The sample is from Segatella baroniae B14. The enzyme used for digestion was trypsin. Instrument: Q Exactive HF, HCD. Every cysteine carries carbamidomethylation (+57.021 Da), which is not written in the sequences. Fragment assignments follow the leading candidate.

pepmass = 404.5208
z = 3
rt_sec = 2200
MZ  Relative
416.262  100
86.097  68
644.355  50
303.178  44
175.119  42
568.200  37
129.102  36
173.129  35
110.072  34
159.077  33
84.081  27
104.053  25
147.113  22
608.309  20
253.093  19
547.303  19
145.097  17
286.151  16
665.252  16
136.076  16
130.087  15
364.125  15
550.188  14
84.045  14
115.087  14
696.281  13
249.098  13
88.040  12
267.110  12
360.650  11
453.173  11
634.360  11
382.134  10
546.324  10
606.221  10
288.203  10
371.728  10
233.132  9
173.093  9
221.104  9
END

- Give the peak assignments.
  175.119 y1 +R
303.178 y2 +Q
416.262 y3 +L
547.303 y4 +M
644.355 y5 +P
453.173 b4
568.200 b5 +D
665.252 b6 +P
286.151 y2-NH3
550.188 b5-H2O
88.040 a1
159.077 a2
249.098 int EH-H2O
253.093 int HD
267.110 int EH
364.125 int EHD-H2O
382.134 int EHD
84.045 Imm-E-H2O
86.097 Imm-L/I
104.053 Imm-M
110.072 Imm-H

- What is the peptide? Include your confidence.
  DAEHDPMLQR
Probability correct: 0.99
Other contenders: none close

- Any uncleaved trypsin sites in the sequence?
  Missed sites: 0.

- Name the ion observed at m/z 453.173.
  The peak at m/z 453.173 is b4: the first 4 residues (DAEH), charge 1+.